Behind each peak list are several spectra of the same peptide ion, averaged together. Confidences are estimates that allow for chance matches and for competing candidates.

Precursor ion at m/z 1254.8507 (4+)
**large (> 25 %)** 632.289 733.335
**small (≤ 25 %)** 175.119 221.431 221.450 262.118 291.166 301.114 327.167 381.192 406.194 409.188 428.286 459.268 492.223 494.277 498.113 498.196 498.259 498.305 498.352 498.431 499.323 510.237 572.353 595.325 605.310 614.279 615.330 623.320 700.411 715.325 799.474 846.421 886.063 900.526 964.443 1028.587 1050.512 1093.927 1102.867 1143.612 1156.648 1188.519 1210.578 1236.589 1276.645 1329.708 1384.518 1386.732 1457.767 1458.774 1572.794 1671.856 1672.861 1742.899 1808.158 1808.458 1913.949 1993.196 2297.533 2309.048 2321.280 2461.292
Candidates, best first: unassigned

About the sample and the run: This sample is of Escherichia coli origin. The method of fragmentation was HCD.